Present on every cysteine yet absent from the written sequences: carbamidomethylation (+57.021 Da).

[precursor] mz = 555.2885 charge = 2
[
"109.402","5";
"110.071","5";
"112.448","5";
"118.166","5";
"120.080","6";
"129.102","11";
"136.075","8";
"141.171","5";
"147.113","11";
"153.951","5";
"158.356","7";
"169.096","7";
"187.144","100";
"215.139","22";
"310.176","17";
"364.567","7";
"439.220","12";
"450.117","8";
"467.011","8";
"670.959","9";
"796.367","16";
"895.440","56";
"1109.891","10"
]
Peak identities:
* 129.102 = y(1)-H2O+
* 136.075 = immonium Y
* 147.113 = y(1)+
* 187.144 = a(2)+
* 215.139 = b(2)+
* 310.176 = y(2)+
* 439.220 = y(3)+
* 796.367 = y(6)+
* 895.440 = y(7)+
Sequence: TLVDEIEYK 99%
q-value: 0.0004; From protein: Spermine synthase (Fjoh_2801, A5FG42); Protein positions: 83-91; Protein's organism: Flavobacterium johnsoniae; Precursor neutral mass: 1108.562 Da; Residues the ladder does not order: T1-L2, D4-I6

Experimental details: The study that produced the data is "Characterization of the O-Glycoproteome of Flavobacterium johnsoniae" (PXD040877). The sample originates from Flavobacterium johnsoniae UW101. Experimental condition: strain: UW101; extract: SDS-PAGE gel bands, trypsin digest. The protease used was trypsin. Spectra from Orbitrap Fusion Lumos.